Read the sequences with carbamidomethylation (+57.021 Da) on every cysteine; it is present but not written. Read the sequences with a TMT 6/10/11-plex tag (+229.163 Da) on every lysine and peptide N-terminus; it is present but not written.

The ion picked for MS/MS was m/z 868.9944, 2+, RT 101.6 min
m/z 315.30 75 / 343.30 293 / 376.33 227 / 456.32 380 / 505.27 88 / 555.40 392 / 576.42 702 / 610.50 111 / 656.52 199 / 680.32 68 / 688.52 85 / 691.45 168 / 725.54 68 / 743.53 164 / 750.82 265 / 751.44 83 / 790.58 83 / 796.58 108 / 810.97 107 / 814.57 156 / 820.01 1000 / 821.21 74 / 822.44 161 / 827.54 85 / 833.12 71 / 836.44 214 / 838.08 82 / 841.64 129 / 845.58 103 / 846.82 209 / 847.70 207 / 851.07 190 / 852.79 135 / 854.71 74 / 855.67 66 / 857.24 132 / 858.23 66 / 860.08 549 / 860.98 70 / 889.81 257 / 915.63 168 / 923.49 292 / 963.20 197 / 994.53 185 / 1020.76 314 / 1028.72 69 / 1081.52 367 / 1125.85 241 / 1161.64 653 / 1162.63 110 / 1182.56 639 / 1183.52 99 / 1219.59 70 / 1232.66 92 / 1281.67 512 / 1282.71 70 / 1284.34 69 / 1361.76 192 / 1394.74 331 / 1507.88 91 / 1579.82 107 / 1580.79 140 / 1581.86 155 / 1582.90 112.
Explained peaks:
y3	576.42
b9	1161.64
y9	1182.56
p-H2O++	860.08
y10	1281.67
b3	555.40
b2	456.32
y8	1081.52
y11	1394.74
b1	343.30
y6	923.49
y1	376.33
b4	656.52
b11	1361.76
y7	994.53
y4	691.45
b7	915.63
b5	743.53
y5	822.44
b6	814.57
b9 isotope	1162.63
b6-H2O	796.58
y9 isotope	1183.52
b10	1232.66
y2	505.27
a1	315.30
y10 isotope	1282.71
b8-H2O	1028.72
b5-H2O	725.54
Call: LIVTSATMDAEK
Conf.: near certain, 99%
Elemental formula: C70[13C]8H135N15[15N]2O24S
Mass error: -3.1 ppm
Share of listed intensity explained: 58%
Bonds covered: 11 of 11
Protein match: Pre-mRNA-splicing factor ATP-dependent RNA helicase PRP16 (DHX38, Q92620)
Residues whose order the peaks leave open: none

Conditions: The sample is from Homo sapiens. Protein cleavage by trypsin. The spectra come from Orbitrap Fusion Lumos, and fragmentation was by CID. MS2 resolution: low (0.5 m/z tolerance).